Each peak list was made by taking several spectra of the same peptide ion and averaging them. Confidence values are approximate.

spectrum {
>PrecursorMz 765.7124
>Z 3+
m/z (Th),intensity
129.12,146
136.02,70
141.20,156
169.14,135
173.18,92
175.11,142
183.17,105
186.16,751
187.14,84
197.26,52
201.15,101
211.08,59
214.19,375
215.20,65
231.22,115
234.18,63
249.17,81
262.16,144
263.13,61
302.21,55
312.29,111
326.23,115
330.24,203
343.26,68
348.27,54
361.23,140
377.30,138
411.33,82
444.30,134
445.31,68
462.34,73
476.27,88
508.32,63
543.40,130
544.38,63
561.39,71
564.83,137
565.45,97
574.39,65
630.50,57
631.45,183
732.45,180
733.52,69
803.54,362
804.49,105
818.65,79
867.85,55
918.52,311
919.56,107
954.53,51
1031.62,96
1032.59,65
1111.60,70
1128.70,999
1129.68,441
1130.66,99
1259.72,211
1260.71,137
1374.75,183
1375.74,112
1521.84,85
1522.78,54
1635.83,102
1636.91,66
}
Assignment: NVFTVVNFDMPLDATGYVHR (firm, 99%)
Chemical formula: C104H155N27O30S
Theoretical neutral mass: 2294.1154 Da
Cleavages seen: 18 of 19
Residues the ladder does not order: N1-V2
Peaks accounted for: immonium Y 136.02; y1 175.11; a2 186.16; b2-NH3 197.26; b2 214.19; y2 312.29; b3-H2O 343.26; b3 361.23; y10^3 377.30; y3 411.33; b4-H2O 444.30; b4 462.34; y13^3 508.32; b5-H2O 543.40; b5 561.39; y10^2 564.83; y4 574.39; y11^2 630.50; y5 631.45; y6 732.45; y6 M+1 733.52; y7 803.54; y7 M+1 804.49; y14^2 818.65; y15^2 867.85; y8 918.52; y8 M+1 919.56; y9 1031.62; y10-NH3 1111.60; y10 1128.70; y10 M+1 1129.68; y11 1259.72; y11 M+1 1260.71; y12 1374.75; y12 M+1 1375.74; y13 1521.84; y13 M+1 1522.78; y14 1635.83; y14 M+1 1636.91

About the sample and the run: organism=Zea mays. The experiment used HCD for fragmentation. Fragments were measured at unit resolution, so match them within 0.5 m/z.